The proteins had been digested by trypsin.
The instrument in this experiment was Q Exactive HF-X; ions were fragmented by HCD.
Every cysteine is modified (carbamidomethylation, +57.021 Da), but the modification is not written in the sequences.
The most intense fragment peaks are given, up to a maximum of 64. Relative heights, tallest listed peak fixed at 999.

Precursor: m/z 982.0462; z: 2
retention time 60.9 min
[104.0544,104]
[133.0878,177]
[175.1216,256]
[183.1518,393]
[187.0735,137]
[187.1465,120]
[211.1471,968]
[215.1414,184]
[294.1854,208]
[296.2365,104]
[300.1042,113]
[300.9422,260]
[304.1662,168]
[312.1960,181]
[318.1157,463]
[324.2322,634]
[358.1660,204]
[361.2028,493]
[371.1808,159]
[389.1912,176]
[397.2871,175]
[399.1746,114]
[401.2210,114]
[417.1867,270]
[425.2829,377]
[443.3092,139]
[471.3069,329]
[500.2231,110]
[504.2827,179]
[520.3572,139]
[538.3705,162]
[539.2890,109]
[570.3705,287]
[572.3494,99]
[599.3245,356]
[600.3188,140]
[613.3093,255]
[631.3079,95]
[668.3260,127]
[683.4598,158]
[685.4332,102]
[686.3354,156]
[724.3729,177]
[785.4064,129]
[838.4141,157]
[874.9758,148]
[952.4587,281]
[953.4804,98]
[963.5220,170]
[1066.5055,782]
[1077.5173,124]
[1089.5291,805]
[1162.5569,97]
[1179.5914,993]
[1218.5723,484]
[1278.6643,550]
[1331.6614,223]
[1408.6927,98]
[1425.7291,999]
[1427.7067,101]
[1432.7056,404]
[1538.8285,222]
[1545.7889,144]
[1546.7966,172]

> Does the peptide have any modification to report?
No.

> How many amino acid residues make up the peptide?
Residue count: 17.

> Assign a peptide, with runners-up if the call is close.
LTPLIFVINNNGYTVER (confidence 0.99)

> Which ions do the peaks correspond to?
y(12) (1425.7291) | y(10) (1179.5914) | y(9) (1066.5055) | int(PLI) (324.2322) | y(11) (1278.6643) | b(4) (425.2829) | int(PLIFV) (570.3705) | y(8) (952.4587) | y(1) (175.1216) | y(13) (1538.8285) | b(3)-H2O (294.1854) | b(2) (215.1414) | b(3) (312.1960) | y(4) (504.2827) | y(6) (724.3729) | a(4) (397.2871) | y(2) (304.1662) | b(5) (538.3705) | int(PLIFVI) (683.4598) | y(7) (838.4141) | y(15)²⁺ (874.9758) | b(5)-H2O (520.3572) | a(2) (187.1465) | b(6) (685.4332) | y(12)-NH3 (1408.6927) | y(10)-NH3 (1162.5569)

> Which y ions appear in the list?
y1, y2, y4, y6, y7, y8, y9, y10, y11, y12, y13 and y15.